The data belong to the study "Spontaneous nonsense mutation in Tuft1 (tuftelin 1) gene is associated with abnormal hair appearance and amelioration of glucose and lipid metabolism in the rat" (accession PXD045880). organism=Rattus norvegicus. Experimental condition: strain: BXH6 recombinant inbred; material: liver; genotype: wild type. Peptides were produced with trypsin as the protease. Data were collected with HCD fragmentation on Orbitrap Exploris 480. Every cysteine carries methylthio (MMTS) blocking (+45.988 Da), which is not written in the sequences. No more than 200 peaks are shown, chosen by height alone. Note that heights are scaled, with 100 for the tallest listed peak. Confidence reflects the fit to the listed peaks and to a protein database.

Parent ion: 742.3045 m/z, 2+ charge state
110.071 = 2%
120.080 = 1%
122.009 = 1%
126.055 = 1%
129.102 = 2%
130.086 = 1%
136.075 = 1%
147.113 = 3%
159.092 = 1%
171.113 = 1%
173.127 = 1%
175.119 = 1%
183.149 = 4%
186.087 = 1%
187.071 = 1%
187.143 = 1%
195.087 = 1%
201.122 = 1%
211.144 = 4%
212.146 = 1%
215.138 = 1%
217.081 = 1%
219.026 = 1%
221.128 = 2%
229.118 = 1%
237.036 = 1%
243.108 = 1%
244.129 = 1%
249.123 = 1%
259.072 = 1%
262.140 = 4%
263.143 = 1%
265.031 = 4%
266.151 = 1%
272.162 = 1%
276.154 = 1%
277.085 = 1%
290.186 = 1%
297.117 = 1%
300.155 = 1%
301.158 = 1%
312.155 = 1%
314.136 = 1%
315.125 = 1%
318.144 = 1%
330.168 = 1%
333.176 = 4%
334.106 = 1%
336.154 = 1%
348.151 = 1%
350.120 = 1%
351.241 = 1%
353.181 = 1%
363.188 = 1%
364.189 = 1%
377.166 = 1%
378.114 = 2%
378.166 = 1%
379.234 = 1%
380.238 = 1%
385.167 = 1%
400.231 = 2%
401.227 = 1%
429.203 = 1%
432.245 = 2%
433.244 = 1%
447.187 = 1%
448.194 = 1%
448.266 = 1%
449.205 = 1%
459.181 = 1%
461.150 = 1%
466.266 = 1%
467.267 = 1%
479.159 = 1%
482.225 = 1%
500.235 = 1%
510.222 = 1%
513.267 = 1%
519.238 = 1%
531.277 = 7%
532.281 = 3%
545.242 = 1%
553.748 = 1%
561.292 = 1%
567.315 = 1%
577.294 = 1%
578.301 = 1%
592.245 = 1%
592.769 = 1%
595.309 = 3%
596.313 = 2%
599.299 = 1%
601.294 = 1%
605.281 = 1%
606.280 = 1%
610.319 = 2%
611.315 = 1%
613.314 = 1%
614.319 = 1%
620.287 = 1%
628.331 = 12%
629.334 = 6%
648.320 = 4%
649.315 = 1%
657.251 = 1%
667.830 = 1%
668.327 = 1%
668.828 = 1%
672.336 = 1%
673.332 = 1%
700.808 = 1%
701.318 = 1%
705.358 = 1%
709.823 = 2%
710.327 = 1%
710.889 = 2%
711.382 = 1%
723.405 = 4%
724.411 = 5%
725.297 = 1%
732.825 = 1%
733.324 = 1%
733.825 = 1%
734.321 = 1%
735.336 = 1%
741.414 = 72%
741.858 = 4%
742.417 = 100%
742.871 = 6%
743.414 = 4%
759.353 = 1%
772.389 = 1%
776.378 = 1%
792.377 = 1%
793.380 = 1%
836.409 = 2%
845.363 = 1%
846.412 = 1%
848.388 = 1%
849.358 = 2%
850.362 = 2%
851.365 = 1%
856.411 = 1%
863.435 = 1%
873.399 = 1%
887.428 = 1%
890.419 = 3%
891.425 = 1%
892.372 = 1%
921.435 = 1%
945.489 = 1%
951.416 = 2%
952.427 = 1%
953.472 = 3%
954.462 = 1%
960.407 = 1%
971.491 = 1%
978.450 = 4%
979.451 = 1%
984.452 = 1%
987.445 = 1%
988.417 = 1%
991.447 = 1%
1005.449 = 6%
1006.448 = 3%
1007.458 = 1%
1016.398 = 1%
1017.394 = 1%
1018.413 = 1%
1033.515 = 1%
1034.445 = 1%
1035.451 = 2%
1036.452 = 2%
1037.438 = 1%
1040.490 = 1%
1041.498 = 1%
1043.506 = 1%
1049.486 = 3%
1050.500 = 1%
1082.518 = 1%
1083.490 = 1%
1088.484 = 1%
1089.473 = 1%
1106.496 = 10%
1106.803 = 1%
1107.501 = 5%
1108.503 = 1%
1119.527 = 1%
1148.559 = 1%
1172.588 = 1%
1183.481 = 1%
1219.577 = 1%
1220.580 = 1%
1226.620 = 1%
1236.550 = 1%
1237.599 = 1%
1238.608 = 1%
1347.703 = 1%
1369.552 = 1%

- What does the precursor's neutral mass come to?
  Neutral mass: 1482.594 Da; formula: (m/z − 1.00728) × 2.

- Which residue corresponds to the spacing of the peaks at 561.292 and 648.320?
  Observed 87.028, residue mass 87.032, matched to serine (S).

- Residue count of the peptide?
  It contains 13 residues.

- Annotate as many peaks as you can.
  147.11 y1
262.14 y2
333.18 y3
432.25 y4
561.29 y5
648.32 y6
776.38 y7
890.42 y8
1005.45 y9
1106.50 y10
553.75 y10 2+
1219.58 y11
265.03 b2
378.11 b3
479.16 b4
129.10 y1-H2O
130.09 y1-NH3
244.13 y2-H2O
759.35 y7-NH3
873.40 y8-NH3
987.45 y9-H2O
988.42 y9-NH3
1088.48 y10-H2O
1089.47 y10-NH3
545.24 y10-NH3 2+
461.15 b4-H2O
122.01 a1
237.04 a2
350.12 a3
300.16 internal-EVA
312.16 internal-DIT-H2O
330.17 internal-DIT
459.18 internal-TDNQ
263.14 y2 iso1
301.16 internal-EVA iso1
433.24 y4 iso1
891.43 y8 iso1
1006.45 y9 iso1
1007.46 y9 iso2
1107.50 y10 iso1
1108.50 y10 iso2
1220.58 y11 iso1

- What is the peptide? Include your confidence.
  1. CDITDNQSEVADK | almost certain

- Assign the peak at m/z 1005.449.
  What appears at m/z 1005.449 is y9, namely the last 9 residues (DNQSEVADK), charge 1+.